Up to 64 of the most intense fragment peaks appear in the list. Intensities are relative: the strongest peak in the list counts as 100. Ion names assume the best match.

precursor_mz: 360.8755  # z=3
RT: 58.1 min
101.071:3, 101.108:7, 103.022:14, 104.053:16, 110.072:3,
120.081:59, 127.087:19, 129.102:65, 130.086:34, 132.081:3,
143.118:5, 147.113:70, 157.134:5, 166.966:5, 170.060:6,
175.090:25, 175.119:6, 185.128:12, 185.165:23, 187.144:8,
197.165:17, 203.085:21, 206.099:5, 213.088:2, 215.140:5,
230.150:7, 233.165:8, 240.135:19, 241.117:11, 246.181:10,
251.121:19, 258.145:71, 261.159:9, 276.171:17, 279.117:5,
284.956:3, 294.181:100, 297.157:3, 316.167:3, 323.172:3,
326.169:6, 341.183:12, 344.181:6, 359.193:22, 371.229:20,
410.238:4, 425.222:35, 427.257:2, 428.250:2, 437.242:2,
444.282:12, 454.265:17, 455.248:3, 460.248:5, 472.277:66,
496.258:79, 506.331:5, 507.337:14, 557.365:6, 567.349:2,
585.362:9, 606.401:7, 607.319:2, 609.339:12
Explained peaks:
m/z 147.113: y(1) +K
m/z 294.181: y(2) +F
m/z 425.222: y(3) +M
m/z 496.258: y(4) +A
m/z 609.339: y(5) +L
m/z 258.145: b(2) +KE
m/z 359.193: b(3) +T
m/z 472.277: b(4) +L
m/z 585.362: b(5) +L
m/z 129.102: y(1)-18
m/z 130.086: y(1)-17
m/z 276.171: y(2)-18
m/z 240.135: b(2)-18
m/z 241.117: b(2)-17
m/z 341.183: b(3)-18
m/z 454.265: b(4)-18
m/z 455.248: b(4)-17
m/z 567.349: b(5)-18
m/z 101.108: a(1)
m/z 230.150: a(2)
m/z 444.282: a(4)
m/z 557.365: a(5)
m/z 157.134: int LA-28
m/z 175.090: int AM-28
m/z 185.128: int LA
m/z 187.144: int TL-28
m/z 203.085: int AM
m/z 215.140: int TL
m/z 251.121: int MF-28
m/z 279.117: int MF
m/z 316.167: int LAM
m/z 326.169: int ETL-18
m/z 344.181: int ETL
m/z 104.053: immonium M
m/z 120.081: immonium F
Interpretation: KETLLAMFK
How sure: high
Chemical formula: C50H85N11O13S | Calculated monoisotopic mass: 1079.6049 Da | Precursor mass error: -0.2 ppm | Taxon: Homo sapiens | Precursor neutral mass: 1079.605 Da | Order taken from the database: K1-E2

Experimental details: The sample material stems from Homo sapiens. The sample: strain: U2OS; material: cells. The proteins had been digested by trypsin. Mass spectrometer used: Q Exactive.